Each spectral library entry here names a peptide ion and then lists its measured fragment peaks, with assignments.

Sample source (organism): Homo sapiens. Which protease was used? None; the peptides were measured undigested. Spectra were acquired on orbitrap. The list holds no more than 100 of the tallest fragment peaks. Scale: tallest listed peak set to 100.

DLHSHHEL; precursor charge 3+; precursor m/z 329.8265
<pre>
72.0815[4]
83.6560[6]
83.6635[5]
83.6688[4]
83.6810[16]
83.6959[3]
84.0449[9] = immonium E-H2O
84.0813[7]
86.0970[100] = immonium L/I
88.0398[41] = a1+
98.9846[7]
102.0553[12] = immonium E
104.0532[6]
110.0716[73] = immonium H
120.0810[9]
129.1023[16]
130.7199[6]
130.7296[7]
130.7404[8]
130.7465[8]
130.7538[9]
130.7597[4]
132.1019[20] = y1+
133.0863[4]
141.1021[5]
143.0814[3]
145.8565[2]
156.1020[3]
174.9922[3]
176.9892[7]
183.1129[6]
197.1287[9]
201.1235[59] = a2+
201.9927[2]
208.2214[2]
211.6705[3]
222.5163[2]
224.6646[2]
225.0975[3] = internal-HS
229.1186[3] = b2+
232.4364[3]
235.0492[3]
243.1335[12] = y2-H2O+
246.0196[3]
249.0973[3]
250.6134[1]
251.1501[5] = internal-LH
253.8299[2]
284.1792[13]
291.1907[9]
298.4742[3]
300.6353[5]
304.1447[5]
305.6278[5]
310.1525[3]
311.6475[3] = y5++
314.1372[3]
323.2156[3]
324.2022[5]
326.1370[3]
344.1477[6] = internal-HSH-H2O
348.1674[4] = b3-H2O+
348.9336[3]
350.1696[8]
362.1556[5] = internal-HSH
364.6691[4]
366.1772[6] = b3+
367.1623[4]
371.7300[2]
376.1685[3]
380.7426[8]
385.1724[6]
398.2034[10] = y3+
399.1704[4]
419.6849[3] = b7-H2O++
429.1890[1]
429.2581[4]
432.7086[5]
436.7209[5] = y7++
437.2519[3]
437.6930[4]
442.2162[6]
453.2084[3] = b4+
499.2154[7] = internal-HSHH
509.2068[4]
513.2234[3]
522.9631[6]
590.2654[5] = b5+
593.3309[3]
622.2932[8] = y5+
628.2587[21]
646.2701[14]
727.3274[15] = b6+
741.3404[29] = y6-H2O+
741.4445[8]
758.4713[12]
759.3517[32] = y6+
856.3708[11] = b7+
873.5001[47]
986.5806[34]
</pre>
Probability correct: 99%

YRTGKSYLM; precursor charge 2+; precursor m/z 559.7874
<pre>
84.0816[3] = immonium K-NH3
86.0973[9] = immonium L/I
104.0535[2] = immonium M
110.0718[2]
129.1027[4]
136.0761[12] = immonium Y
150.0588[7] = y1+
201.1239[1]
208.8957[1]
209.5023[1]
223.1082[5]
245.1137[5]
249.1600[5]
251.1032[5]
263.1431[9] = y2+
277.1552[2]
303.1456[3] = b2-NH3+
320.1727[2] = b2+
338.1825[2] = b6-H2O++
360.2160[2]
419.2356[1]
494.2643[5]
512.7833[2]
606.3382[15] = b5+
657.3488[6]
675.3601[4] = b6-H2O+
693.3700[6] = b6+
719.4194[3]
806.4549[2]
810.4276[2]
828.4393[27] = a7+
838.4230[4] = b7-H2O+
856.4350[27] = b7+
906.4866[2]
923.5116[14]
941.5215[100] = a8+
951.5038[3] = b8-H2O+
969.5157[14] = b8+
1006.5421[2]
1118.5609[66]
</pre>
Probability correct: 99%

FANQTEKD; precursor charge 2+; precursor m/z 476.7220
<pre>
69.0343[6]
70.0660[17]
72.0817[20]
74.0607[1] = immonium T
84.0816[28] = immonium K-NH3
86.0972[22]
87.0449[31]
87.0560[5] = immonium N
88.0400[4] = immonium D
101.0714[4] = immonium Q
102.0558[3] = immonium E
110.0718[13]
120.0813[100] = immonium F
129.1027[65]
130.0865[3]
134.0452[2] = y1+
136.0763[2]
140.1185[4]
142.0866[5]
147.1134[3]
157.1088[1]
167.0824[7]
186.0876[2]
186.1242[2]
187.1442[1]
188.0739[5]
191.1183[60] = a2+
200.1399[2]
208.8863[6]
209.6365[2]
209.6474[4]
213.0877[1]
215.1397[1]
219.1134[27] = b2+
222.1243[2]
226.1554[1]
231.1245[2]
235.1193[5]
240.1340[7]
243.1091[7]
244.1297[5] = y2-H2O+
253.1301[2]
255.1453[2]
258.1453[4]
262.1405[16] = y2+
299.5227[2]
306.1767[5]
309.1193[1]
311.1457[7]
315.0737[2]
325.0030[1]
331.1443[1]
333.1543[2] = b3+
344.1584[1] = internal-NQT
347.1385[2]
355.0455[2]
363.5506[2]
364.0505[6]
370.8976[2]
373.1729[2] = y3-H2O+
389.0589[8]
391.1824[5] = y3+
398.0639[4]
410.2339[7]
412.1446[3]
421.2661[2]
423.0720[3]
428.2427[6]
432.0774[7]
432.1764[5]
459.2517[6]
492.2291[15] = y4+
494.8165[4]
506.7794[3]
520.7784[3]
547.4807[2]
559.8201[2]
562.5457[2]
564.3513[2]
602.2761[2] = y5-H2O+
603.2657[2] = y5-NH3+
603.7396[2]
641.8491[2]
693.3567[8]
699.2959[4]
700.4112[2]
708.0853[27]
717.3052[8] = y6-NH3+
734.3307[29] = y6+
776.1129[50]
788.3455[2] = y7-NH3+
794.1223[44]
805.3730[22] = y7+
844.1393[49]
862.1505[37]
880.1596[18]
927.4653[15]
953.5291[64]
954.5486[9]
1153.6356[14]
</pre>
Probability correct: 99%